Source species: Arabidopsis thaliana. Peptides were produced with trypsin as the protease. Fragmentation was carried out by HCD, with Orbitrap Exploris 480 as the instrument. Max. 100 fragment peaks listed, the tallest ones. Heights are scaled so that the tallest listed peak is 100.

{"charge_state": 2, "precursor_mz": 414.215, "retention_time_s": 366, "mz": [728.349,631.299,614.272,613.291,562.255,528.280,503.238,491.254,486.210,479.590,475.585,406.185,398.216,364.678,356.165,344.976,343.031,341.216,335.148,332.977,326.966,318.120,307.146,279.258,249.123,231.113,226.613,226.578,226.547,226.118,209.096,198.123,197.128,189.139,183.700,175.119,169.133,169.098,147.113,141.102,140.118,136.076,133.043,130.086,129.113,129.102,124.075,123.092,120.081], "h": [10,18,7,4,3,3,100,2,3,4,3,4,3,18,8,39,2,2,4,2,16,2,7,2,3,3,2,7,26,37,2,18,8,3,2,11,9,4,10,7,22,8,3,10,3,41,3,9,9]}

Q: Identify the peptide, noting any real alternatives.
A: VPQPAC(+57.02)R (99%)

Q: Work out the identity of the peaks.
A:
129.113	imm R
133.043	imm C(cam)
169.133	a2
175.119	y1
197.128	b2
318.120	y2-NH3
335.148	y2
356.165	y6-NH3++
364.678	y6++
406.185	y3
486.210	y4-NH3
503.238	y4
614.272	y5-NH3
631.299	y5
728.349	y6

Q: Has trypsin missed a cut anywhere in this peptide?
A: There are none.